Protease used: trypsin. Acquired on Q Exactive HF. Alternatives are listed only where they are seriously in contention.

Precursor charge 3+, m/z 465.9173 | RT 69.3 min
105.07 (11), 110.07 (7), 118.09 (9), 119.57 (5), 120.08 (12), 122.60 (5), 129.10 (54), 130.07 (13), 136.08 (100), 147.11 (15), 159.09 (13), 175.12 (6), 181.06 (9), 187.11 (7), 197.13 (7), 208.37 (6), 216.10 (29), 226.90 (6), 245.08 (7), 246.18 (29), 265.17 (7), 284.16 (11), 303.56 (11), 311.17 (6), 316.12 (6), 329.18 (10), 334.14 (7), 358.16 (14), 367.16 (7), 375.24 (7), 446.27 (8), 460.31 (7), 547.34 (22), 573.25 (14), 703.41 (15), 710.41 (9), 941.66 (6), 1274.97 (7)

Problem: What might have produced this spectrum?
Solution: SQIDELYSTIKV
Probability: 99%
Not ruled out: nothing close

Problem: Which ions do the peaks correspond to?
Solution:
y1: 118.09
Y immonium: 136.08
b2: 216.10
y2: 246.18
y5-H2O²⁺: 265.17
b3-H2O: 311.17
b3: 329.18
int IDE: 358.16
y4: 460.31
y5: 547.34
b5: 573.25
y6: 710.41

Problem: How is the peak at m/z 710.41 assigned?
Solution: m/z 710.41 = y6; the last 6 residues (YSTIKV), charge 1+.